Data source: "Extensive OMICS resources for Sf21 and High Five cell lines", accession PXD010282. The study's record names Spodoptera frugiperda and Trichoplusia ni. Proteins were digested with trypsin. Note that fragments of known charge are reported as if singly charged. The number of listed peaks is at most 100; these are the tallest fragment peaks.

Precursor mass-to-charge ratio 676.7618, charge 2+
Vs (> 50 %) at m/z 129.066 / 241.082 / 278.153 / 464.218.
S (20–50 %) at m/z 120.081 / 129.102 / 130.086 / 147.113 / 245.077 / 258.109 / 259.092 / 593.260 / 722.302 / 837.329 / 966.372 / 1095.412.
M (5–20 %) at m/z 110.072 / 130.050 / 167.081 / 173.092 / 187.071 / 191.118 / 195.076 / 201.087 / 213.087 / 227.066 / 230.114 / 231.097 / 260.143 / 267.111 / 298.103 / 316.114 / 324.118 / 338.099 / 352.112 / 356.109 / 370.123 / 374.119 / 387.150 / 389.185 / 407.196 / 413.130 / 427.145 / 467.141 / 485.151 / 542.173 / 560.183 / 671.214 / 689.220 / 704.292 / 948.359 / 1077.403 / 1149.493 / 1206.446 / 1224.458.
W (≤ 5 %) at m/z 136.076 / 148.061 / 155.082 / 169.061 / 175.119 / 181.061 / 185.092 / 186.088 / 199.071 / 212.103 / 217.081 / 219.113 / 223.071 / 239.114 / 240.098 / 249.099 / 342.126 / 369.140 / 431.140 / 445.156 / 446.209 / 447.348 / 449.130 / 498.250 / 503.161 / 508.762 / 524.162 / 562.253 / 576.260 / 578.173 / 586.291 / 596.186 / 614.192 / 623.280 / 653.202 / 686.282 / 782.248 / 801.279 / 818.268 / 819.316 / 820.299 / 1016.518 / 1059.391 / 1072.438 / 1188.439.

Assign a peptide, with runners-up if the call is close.
- GAEEEDEEGEMK, probability 0.99

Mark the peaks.
129.07  b2
129.10  y1-H2O
130.09  y1-NH3
147.11  y1
169.06  int(EG-H2O)
173.09  int(AE-CO)
187.07  int(EG)
201.09  int(AE)
217.08  int(ED-CO)
227.07  int(ED-H2O)
230.11  a3
231.10  int(EE-CO)
240.10  b3-H2O
241.08  int(EE-H2O)
245.08  int(ED)
258.11  b3
259.09  int(EE)
260.14  y2-H2O
278.15  y2
298.10  int(EEG-H2O)
316.11  int(EEG)
356.11  int(EED-H2O)
369.14  b4-H2O
374.12  int(EED)
387.15  b4
389.19  y3-H2O
407.20  y3
431.14  int(DEEG)
445.16  int(EEGE)
446.21  y4-H2O
464.22  y4
503.16  int(EEED)
593.26  y5
704.29  y6-H2O
722.30  y6
819.32  y7-H2O
820.30  y7-NH3
837.33  y7
948.36  y8-H2O
966.37  y8
1077.40  y9-H2O
1095.41  y9
1206.45  y10-H2O
1224.46  y10

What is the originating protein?
Sm protein F (LOC118272571, A0A2H1WM16, Spodoptera frugiperda), residues 76 to 87.

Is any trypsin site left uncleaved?
It has none.